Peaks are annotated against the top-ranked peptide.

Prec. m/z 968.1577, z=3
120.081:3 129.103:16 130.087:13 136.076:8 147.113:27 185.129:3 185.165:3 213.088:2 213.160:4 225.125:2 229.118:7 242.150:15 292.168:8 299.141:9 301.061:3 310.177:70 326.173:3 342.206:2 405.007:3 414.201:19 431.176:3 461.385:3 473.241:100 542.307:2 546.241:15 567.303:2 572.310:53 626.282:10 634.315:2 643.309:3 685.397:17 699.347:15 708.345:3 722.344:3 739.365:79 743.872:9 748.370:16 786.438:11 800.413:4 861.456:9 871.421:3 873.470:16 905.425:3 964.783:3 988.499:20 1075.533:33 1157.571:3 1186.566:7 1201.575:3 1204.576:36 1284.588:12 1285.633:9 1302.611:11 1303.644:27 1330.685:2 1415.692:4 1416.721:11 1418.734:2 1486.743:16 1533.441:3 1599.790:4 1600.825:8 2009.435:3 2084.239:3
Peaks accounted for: 473.241 (y3); 739.365 (b7); 310.177 (y2); 572.310 (y4); 1204.576 (y10); 1075.533 (y9); 147.113 (y1); 1303.644 (y11); 988.499 (y8); 414.201 (b4); 685.397 (y5); 1486.743 (b14); 873.470 (y7); 129.103 (y1-H2O); 242.150 (b2); 130.087 (y1-NH3); 1284.588 (b12-H2O); 786.438 (y6); 1302.611 (b12); 1416.721 (y12); 626.282 (b6); 1285.633 (y11-H2O); 136.076 (Y immonium); 292.168 (y2-H2O); 229.118 (internal DL); 1186.566 (y10-H2O); 1415.692 (b13); 1599.790 (b15); 213.160 (internal IV); 326.173 (internal PDL); 185.165 (internal IV-CO); 431.176 (internal VESD); 1201.575 (b11); 120.081 (F immonium); 722.344 (b7-NH3); 185.129 (internal LA); 342.206 (internal IVE); 225.125 (b2-NH3); 213.088 (internal DP)
Interpretation: LQGDPDLPMSFTLAIVESDSTIVYYK (99%)
Calculated monoisotopic mass: 2901.4358 Da; Precursor mass error: +5.3 ppm; Explained intensity: 84%; Protein match: tRNA-splicing endonuclease subunit Sen15 (TSEN15, Q8WW01); Position in protein: 129-154; Stretches of unproven order: L1-Q2, G3-D4, P5-D6, P8-F11

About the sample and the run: organism=Homo sapiens. Protease for the digest: trypsin. Dissociation method: HCD.